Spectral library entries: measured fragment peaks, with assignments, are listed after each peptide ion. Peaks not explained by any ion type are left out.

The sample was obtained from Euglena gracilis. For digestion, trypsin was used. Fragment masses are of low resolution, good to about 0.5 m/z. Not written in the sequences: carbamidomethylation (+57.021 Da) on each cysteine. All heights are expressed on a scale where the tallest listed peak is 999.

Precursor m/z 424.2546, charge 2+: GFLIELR
271.15 45 y2-NH3
288.17 156 y2
399.20 69 y3-H2O
417.22 337 y3
530.30 804 y4
531.31 173 y4 isotope
626.36 29 y5-NH3
643.39 999 y5
Assignment confidence: 0.99

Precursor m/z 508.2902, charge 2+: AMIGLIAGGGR
203.06 74 b2
346.15 219 y4
355.21 52 b4-H2O
373.16 57 b4
417.19 232 y5
458.25 96 a5
530.28 501 y6
531.28 69 y6 isotope
599.34 55 b6
643.37 114 y7
644.37 61 y7 isotope
682.37 41 y8-H2O
700.39 999 y8
813.48 548 y9
Assignment confidence: 0.99

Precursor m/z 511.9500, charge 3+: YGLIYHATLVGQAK
403.20 261 y4
419.20 212 a4
463.24 376 y9++
544.27 790 y10++
600.81 999 y11++
615.36 195 y6
657.35 171 y12++
685.87 994 y13++
716.41 309 y7
787.45 461 y8
788.44 208 y8 isotope
924.51 294 y9
Assignment confidence: 0.99